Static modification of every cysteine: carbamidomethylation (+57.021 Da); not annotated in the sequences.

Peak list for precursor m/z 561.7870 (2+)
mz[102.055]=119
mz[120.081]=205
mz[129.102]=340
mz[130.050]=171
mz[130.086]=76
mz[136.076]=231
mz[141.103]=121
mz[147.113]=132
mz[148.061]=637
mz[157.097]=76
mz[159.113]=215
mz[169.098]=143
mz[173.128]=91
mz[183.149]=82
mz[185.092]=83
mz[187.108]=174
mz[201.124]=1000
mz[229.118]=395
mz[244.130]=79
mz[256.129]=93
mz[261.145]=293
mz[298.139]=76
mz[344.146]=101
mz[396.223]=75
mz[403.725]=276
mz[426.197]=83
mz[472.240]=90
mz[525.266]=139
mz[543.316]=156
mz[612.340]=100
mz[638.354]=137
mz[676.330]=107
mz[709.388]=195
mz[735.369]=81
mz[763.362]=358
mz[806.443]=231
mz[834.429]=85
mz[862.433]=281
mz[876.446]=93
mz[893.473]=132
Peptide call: VSGFKDEVLE (confidence 99%)
Mods: none | Calculated mass: 1121.5605 Da | Intensity explained: 39% | Cleavages seen: 5 of 9 | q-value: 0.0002 | Cleavage: one end was not made by the enzyme
Fragment matches:
102.055	Imm-E
120.081	Imm-F
130.050	y1-H2O
148.061	y1
159.113	a2
169.098	b2-H2O
187.108	b2
244.130	b3
261.145	y2
344.146	internal DEV
472.240	internal KDEV
735.369	a7
763.362	b7
862.433	b8

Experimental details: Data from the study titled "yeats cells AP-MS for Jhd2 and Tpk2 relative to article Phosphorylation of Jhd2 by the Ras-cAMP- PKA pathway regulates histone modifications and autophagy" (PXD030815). The sample originates from Saccharomyces cerevisiae. The study asks how glucose availability, via the Ras-cAMP-PKA pathway, regulates histone H3K4 trimethylation through phosphorylation of the demethylase Jhd2 by the PKA subunit Tpk2. Affinity purification-mass spectrometry of tagged Jhd2 and Tpk2 from yeast was used to find interacting proteins and to map Jhd2 phosphorylation sites (S321, S340). Experimental condition: material: affinity-purified protein complexes from cell lysate; medium: YPD rich medium; time: grown to OD600 1.0; extract: anti-FLAG or IgG bead affinity purification, on-bead trypsin digest. The digestion used trypsin. Instrument: Q Exactive HF (fragmentation by HCD).